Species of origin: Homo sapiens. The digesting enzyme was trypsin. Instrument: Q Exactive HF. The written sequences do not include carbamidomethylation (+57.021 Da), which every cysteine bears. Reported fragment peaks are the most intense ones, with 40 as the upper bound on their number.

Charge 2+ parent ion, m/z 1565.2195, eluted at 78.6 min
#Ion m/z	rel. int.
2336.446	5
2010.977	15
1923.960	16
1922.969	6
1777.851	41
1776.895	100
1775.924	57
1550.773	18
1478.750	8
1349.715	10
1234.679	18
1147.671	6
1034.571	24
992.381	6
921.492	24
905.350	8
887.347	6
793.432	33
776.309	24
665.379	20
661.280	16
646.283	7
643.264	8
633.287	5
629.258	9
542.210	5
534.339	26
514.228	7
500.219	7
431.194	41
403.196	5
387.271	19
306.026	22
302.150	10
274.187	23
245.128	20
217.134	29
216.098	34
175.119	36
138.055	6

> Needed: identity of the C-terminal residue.
Arginine, symbol R.

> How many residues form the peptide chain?
27 residues.

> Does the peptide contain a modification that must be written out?
No, none to report.

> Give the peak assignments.
y(1) at 175.119, b(2) at 216.098, internal-PF-CO at 217.134, internal-PF at 245.128, y(2) at 274.187, internal-PFG at 302.150, y(3) at 387.271, internal-PFGE at 431.194, b(5)-NH3 at 500.219, y(4) at 534.339, internal-PEAED at 542.210, b(6)-NH3 at 629.258, b(6) at 646.283, internal-PFGETE at 661.280, y(5) at 665.379, y(6) at 793.432, y(7) at 921.492, y(8) at 1034.571, y(9) at 1147.671, y(10) at 1234.679, y(11) at 1349.715, y(12) at 1478.750, y(15) at 1775.924, y(16) at 1922.969

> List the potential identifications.
#1 TNPFGETEDESFPEAEDSLLQQMFIVR [99%]

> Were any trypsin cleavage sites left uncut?
The peptide contains none.